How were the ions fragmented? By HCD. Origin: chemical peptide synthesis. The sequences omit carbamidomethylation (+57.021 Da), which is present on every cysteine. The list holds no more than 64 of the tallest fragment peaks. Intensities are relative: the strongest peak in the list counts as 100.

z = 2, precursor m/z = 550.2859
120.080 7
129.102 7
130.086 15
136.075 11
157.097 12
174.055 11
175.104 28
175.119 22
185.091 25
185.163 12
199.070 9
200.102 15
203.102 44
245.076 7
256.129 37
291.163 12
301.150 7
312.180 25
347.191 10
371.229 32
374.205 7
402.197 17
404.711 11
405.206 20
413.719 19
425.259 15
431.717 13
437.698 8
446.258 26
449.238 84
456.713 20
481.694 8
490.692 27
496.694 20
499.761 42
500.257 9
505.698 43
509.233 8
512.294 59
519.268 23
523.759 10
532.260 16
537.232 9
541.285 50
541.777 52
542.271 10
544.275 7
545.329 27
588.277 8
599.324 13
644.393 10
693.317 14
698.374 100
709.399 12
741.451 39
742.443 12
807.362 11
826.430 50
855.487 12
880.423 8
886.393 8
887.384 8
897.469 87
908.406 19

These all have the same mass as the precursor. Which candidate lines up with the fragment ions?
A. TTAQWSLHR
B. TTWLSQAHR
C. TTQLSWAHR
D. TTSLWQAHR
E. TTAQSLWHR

Answer: A
How many b and y ions match? 13 for A, 6 for B, 6 for C, 6 for D and 10 for E.

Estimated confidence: 0.99
Fragment matches: {"y1": 175.12, "y2": 312.18, "y3": 425.26, "y4": 512.29, "y5": 698.37, "y6": 826.43, "y6(2+)": 413.72, "y7": 897.47, "y7(2+)": 449.24, "y8(2+)": 499.76, "b2": 203.10, "b4": 402.20, "b5": 588.28, "y6-H2O(2+)": 404.71, "y6-NH3(2+)": 405.21, "b2-H2O": 185.09, "b3-H2O": 256.13, "a4": 374.21, "precursor-H2O(2+)": 541.29, "precursor-NH3(2+)": 541.78, "AQ internal": 200.10, "TAQ internal": 301.15}